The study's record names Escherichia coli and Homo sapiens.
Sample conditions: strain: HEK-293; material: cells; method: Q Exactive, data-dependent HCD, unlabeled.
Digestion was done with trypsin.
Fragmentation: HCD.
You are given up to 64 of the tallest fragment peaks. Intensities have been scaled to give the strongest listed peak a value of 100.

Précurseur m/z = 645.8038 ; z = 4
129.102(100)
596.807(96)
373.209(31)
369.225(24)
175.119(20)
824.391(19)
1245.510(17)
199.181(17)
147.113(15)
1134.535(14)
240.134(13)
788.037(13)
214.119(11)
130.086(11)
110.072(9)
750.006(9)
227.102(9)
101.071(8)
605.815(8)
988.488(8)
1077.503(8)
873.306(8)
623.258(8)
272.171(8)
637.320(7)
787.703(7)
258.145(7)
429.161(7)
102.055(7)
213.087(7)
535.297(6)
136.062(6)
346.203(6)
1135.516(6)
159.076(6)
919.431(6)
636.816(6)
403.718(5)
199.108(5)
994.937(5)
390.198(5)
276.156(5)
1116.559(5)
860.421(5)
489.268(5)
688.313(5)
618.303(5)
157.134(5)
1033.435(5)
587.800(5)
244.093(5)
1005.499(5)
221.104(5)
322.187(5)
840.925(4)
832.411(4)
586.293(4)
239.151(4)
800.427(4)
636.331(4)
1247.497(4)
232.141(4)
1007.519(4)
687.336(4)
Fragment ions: 147.113 = y1, 276.156 = y2, 373.209 = y3, 688.313 = y6, 1033.435 = y9, 1245.510 = y11, 623.258 = y11^2+, 390.198 = b6^2+, 129.102 = y1-H2O, 130.086 = y1-NH3, 258.145 = y2-H2O, 101.071 = imm(Q), 102.055 = imm(E), 110.072 = imm(H)
Suggested sequence: [+42.0106]-ILEHM[+15.9949]PVSNQKPDTDEAEDPEK (confidence 35%)